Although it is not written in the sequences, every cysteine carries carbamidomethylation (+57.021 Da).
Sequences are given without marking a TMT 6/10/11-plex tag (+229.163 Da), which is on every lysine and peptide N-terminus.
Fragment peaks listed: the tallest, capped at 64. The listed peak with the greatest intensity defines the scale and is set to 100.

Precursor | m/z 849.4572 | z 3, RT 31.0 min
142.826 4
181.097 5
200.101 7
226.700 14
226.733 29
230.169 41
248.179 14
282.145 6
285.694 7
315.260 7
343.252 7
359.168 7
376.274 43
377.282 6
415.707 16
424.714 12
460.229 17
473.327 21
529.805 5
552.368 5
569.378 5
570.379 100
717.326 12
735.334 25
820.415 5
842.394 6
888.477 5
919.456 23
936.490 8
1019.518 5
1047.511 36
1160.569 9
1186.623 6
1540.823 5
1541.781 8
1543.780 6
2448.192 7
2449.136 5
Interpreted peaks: int(AQ) = 200.10; intact tag = 230.17; y3²⁺ = 285.69; y1 = 376.27; y1 13C = 377.28; y2 = 473.33; y3-H2O = 552.37; y3 = 570.38; b5-H2O = 717.33; b5 = 735.33; b7 = 919.46; a8 = 1019.52; b8 = 1047.51; b13-NH3 = 1541.78
What it could be: {"DDSSTLAQIVTPTTTTDPPK": 0.90}
Modified residues: only the fixed ones | Precursor mass error: -1.2 ppm | Explained intensity: 62% | Bonds covered: 6 of 19 | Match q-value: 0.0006 | Measured neutral mass: 2545.350 Da | Order not shown by the fragments: D1-T5, L6-A7, I9-D17

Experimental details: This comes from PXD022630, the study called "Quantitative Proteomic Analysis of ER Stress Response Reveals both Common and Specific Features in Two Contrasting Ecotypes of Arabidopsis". The sample material stems from Arabidopsis thaliana. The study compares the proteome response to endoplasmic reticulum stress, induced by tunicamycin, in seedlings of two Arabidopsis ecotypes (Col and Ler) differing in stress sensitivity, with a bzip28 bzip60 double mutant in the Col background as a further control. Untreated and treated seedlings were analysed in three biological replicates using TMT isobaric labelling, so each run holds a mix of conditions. Conditions of this sample: material: whole seedlings. The protein sample was treated with trypsin for digestion. The measurements used Q Exactive as the mass spectrometer and HCD for fragmentation.